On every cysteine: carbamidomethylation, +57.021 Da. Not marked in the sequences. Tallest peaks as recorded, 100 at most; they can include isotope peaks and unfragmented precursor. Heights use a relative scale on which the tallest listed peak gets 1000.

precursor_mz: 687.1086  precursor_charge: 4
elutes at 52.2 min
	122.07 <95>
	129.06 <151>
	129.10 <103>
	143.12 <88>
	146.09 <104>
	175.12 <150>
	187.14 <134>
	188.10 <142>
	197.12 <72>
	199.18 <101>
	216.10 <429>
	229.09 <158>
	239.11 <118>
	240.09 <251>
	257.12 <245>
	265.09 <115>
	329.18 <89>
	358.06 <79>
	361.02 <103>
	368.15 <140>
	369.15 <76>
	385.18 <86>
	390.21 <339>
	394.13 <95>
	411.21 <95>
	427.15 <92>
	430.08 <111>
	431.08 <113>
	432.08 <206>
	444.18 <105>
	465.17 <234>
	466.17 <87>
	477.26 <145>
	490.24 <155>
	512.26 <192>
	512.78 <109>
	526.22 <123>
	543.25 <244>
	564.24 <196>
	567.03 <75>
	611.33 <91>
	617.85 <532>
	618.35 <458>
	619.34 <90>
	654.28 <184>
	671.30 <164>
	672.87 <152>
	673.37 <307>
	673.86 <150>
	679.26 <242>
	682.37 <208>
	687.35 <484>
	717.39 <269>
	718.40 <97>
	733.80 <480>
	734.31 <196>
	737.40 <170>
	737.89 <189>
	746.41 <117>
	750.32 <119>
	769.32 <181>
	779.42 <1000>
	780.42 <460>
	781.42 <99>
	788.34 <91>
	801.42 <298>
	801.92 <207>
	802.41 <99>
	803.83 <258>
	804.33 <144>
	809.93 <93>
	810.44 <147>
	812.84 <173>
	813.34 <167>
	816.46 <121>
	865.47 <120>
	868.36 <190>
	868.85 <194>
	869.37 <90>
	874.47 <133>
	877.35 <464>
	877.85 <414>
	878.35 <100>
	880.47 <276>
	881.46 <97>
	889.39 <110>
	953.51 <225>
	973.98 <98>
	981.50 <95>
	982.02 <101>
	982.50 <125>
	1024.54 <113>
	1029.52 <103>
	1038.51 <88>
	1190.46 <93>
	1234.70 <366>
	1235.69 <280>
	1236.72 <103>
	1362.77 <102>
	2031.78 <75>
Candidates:
  NTNNVQISQQQQQPLAHVVKWER - 0.99
Mods: none
Error: -2.0 ppm
Observed mass: 2744.405 Da
Residues the ladder does not order: N1-T2, S8-Q10, P14-L15, V19-K20, W21-E22
Explained peaks: 175.12 y1, 188.10 a2, 216.10 b2, 329.18 internal-QIS, 385.18 internal-QQQ, 427.15 b4-NH3, 444.18 b4, 477.26 y7 2+, 490.24 y3, 512.78 y8 2+, 526.22 b5-NH3, 543.25 b5, 617.85 y10 2+, 618.35 y10 2+ isotope, 654.28 b6-NH3, 671.30 b6, 672.87 y11-H2O 2+, 673.37 y11-NH3 2+, 717.39 y5, 718.40 y5 isotope, 737.40 y12-NH3 2+, 801.42 y13-NH3 2+, 801.92 y13-NH3 2+ isotope, 809.93 y13 2+, 816.46 y6, 953.51 y7, 981.50 y16 2+, 1024.54 y8, 1029.52 y17-NH3 2+, 1234.70 y10, 1235.69 y10 isotope

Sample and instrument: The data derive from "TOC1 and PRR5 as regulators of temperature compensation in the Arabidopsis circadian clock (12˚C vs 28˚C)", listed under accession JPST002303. Sample origin: Arabidopsis thaliana. Proteolysis was carried out with trypsin. Precursors were fragmented using HCD; instrument: Orbitrap Exploris 480.